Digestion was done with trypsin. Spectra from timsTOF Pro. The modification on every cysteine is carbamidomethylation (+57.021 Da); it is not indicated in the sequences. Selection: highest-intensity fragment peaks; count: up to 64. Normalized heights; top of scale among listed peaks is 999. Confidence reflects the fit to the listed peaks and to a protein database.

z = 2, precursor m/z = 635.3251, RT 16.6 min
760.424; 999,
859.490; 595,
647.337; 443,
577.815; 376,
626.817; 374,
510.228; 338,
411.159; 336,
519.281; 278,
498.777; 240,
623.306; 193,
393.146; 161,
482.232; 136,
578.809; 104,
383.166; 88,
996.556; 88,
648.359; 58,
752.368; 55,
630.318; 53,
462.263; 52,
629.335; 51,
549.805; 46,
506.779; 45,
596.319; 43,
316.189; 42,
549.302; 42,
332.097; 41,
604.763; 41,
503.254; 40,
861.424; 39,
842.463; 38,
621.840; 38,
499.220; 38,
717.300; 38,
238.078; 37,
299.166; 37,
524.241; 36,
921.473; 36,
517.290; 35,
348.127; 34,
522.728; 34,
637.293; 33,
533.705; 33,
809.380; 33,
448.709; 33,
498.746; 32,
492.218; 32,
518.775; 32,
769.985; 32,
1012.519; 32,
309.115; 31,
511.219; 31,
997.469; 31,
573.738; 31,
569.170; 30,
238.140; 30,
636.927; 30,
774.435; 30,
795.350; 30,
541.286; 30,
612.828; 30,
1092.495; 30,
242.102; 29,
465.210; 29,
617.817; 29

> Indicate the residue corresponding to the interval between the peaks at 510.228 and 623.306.
Delta = 113.078; match: leucine or isoleucine (L/I) (residue mass 113.084).

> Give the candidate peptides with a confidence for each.
* DGTHVLQGLSSR - 0.99

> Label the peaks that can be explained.
y4 462.26, y5 +G 519.28, y6 +Q 647.34, y7 +L 760.42, y8 +V 859.49, y9 +H 996.56, y9²⁺ 498.78, y10²⁺ +T 549.30, y11²⁺ +G 577.82, b4 411.16, b5 +V 510.23, b6 +L 623.31, b9 +QGL 921.47, y6-H2O 629.34, y6-NH3 630.32, y8-NH3 842.46, b4-H2O 393.15, b5-H2O 492.22, a4 383.17, a5 482.23, p-NH3²⁺ 626.82, int(LQG) 299.17, y10²⁺ iso1 549.81